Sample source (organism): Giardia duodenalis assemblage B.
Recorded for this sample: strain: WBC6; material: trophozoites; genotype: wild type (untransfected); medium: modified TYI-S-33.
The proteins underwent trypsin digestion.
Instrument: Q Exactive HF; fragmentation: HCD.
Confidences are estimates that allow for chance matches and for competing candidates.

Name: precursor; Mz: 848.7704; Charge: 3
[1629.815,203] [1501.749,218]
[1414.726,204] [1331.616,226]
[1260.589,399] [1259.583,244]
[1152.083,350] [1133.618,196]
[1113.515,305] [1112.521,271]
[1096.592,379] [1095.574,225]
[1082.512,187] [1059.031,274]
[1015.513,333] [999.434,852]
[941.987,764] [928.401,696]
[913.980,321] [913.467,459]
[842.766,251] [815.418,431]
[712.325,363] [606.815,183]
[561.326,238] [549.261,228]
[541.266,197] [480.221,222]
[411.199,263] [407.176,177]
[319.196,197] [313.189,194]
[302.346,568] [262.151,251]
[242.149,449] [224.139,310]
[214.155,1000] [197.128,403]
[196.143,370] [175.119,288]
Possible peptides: {"QIWSFGPVGASSGHMTNLILEATK": 0.90}
Monoisotopic mass: 2543.2842 Da; Protein match: Protein Translation Elongation factor 2 (EF-2) (QR46_1356, A0A132NX19); Taxon: Giardia duodenalis; Observed mass: 2543.289 Da; Order not shown by the fragments: Q1-I2, P7-V8, G9-A10, S12-H14, M15-I19, L20-E21, A22-K24
Marked peaks:
mz,ion
197.128,int. PV
214.155,a2
224.139,b2-18
242.149,b2
319.196,y3
411.199,b3-17
561.326,y5
815.418,y16^2+
842.766,precursor-18^3+
913.467,y18^2+
941.987,y19^2+
1015.513,y20^2+
1059.031,y21^2+
1113.515,b11-17
1133.618,y10
1152.083,y22^2+
1414.726,y13
1501.749,y14
1629.815,y16